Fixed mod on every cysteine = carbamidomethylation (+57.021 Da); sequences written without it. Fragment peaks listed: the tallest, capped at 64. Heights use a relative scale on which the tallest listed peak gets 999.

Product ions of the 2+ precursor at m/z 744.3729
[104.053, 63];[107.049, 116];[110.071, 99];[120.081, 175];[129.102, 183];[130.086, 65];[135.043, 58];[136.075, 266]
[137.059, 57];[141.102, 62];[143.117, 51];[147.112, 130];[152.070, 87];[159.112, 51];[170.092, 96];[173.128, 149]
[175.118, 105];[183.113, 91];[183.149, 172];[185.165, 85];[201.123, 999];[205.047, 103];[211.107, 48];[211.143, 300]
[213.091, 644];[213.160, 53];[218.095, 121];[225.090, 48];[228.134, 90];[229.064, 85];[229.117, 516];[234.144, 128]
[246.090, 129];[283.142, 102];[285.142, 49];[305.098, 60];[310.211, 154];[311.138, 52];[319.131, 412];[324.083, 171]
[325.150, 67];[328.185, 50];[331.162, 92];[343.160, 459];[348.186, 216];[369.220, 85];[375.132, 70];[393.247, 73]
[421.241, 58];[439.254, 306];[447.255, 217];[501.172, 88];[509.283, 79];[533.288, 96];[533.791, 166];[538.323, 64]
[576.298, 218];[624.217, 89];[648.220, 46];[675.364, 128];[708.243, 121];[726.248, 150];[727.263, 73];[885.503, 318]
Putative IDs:
#1 DLNMEPLVEVNSK 0.99
Mods: none
Formula: C63H106N16O23S
Mass error: -1.7 ppm
Matched intensity: 46%
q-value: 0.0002
Order taken from the database: D1-L2, M4-E5, P6-L7
Matched peaks:
201.123 a2
229.117 b2
343.160 b3
885.503 y8
439.254 int. EPLV
576.298 y5
447.255 y4
348.186 y3
129.102 y1-H2O
310.211 int. PLV
147.112 y1
675.364 y6
234.144 y2
331.162 y3-NH3
375.132 int. NME
325.150 b3-H2O
130.086 y1-NH3
538.323 int. PLVEV
104.053 immonium M
328.185 int. VEV
211.107 b2-H2O

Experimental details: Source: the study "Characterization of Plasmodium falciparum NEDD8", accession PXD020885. Organism: Saccharomyces cerevisiae. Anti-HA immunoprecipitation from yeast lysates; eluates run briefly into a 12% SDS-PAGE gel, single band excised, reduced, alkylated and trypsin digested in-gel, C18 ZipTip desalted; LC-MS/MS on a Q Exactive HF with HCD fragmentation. Enzyme: trypsin. Run on Q Exactive HF, fragmented with HCD.